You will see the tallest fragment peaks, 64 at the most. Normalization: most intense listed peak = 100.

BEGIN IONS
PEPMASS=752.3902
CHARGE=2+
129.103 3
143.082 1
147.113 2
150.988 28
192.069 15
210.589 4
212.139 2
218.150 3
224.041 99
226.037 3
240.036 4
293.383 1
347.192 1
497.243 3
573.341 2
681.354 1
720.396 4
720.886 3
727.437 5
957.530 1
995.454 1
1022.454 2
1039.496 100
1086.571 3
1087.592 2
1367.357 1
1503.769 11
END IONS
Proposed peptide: AAM[Oxidation]KEETPLGLEAK
Reliability: probable, 90%
Mods: oxidation on M3 | Monoisotopic mass: 1502.7650 Da | Mass error: +0.5 ppm | Intensity explained: 12% | Bonds covered: 7 of 13 | Neutral mass: 1502.766 Da
Annotation:
147.11 y1
218.15 y2
347.19 y3
727.44 y7
957.53 y9
1086.57 y10
681.35 y12++
143.08 b2
129.10 y1-H2O
720.40 parent-CH4SO++
1503.77 parent

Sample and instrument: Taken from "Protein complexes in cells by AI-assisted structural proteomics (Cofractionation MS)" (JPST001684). The sample analysed here came from Bacillus subtilis subsp. subtilis str. 168. Experimental condition: strain: 168. Digestion of the proteins employed trypsin. MS/MS acquired on Q Exactive.